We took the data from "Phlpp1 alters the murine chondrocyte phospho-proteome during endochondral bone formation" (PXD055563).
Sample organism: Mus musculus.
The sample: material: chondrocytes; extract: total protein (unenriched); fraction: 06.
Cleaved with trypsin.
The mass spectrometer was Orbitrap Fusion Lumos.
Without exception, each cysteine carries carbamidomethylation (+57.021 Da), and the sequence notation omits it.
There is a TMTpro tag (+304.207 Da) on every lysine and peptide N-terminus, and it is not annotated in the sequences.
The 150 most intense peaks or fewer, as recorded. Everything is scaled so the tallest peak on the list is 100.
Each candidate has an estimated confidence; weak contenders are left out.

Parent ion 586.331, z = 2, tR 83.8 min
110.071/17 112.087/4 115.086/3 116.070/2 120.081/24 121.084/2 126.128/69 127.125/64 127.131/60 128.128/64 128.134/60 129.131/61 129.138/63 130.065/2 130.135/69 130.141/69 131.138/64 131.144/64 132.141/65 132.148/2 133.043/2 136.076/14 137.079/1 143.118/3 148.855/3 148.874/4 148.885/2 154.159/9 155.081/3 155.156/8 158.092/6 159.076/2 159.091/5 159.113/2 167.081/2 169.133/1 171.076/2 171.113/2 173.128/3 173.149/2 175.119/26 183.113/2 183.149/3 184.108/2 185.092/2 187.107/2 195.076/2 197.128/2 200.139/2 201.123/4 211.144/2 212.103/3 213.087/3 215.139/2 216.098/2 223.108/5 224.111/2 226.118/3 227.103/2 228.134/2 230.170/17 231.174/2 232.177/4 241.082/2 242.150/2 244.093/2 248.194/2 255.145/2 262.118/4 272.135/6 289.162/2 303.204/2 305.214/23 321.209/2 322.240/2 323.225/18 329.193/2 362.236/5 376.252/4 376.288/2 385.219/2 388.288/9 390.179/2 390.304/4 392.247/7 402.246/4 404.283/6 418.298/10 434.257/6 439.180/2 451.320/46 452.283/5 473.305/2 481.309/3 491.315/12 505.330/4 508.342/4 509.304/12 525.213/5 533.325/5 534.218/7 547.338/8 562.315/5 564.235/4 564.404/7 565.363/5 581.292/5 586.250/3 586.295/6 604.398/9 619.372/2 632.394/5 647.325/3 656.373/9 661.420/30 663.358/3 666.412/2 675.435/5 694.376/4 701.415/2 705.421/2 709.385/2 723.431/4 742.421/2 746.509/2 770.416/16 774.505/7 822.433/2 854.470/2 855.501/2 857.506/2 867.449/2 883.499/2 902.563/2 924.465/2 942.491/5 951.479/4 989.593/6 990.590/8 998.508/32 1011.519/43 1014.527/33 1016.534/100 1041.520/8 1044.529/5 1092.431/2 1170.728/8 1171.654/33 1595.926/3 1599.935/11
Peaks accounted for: 112.087 (Imm-R-NH3) | 120.081 (Imm-F) | 121.084 (Imm-F iso1) | 126.128 (reporter ion) | 127.125 (reporter ion) | 127.131 (reporter ion) | 128.128 (reporter ion) | 128.134 (reporter ion) | 129.131 (reporter ion) | 129.138 (reporter ion) | 130.135 (reporter ion) | 130.141 (reporter ion) | 131.138 (reporter ion) | 131.144 (reporter ion) | 132.141 (reporter ion) | 132.148 (reporter ion) | 158.092 (y1-NH3) | 175.119 (y1) | 272.135 (y2-NH3) | 289.162 (y2) | 305.214 (cleaved tag) | 362.236 (b1) | 385.219 (y3-NH3) | 402.246 (y3) | 481.309 (a2) | 509.304 (b2) | 656.373 (b3) | 663.358 (y5) | 742.421 (a4) | 770.416 (b4) | 855.501 (a5) | 883.499 (b5) | 1171.654 (parent)
Hits: {"GFFNLNR": "90%"}
Modifications: only the fixed ones; Elemental formula: C48[13C]7H83N13[15N]2O13; Calculated monoisotopic mass: 1170.6470 Da; Bonds covered: 6 of 6; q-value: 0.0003; Protein: Unconventional myosin-XVIIIa (Myo18a, Q9JMH9); Precursor neutral mass: 1170.647 Da; Order taken from the database: none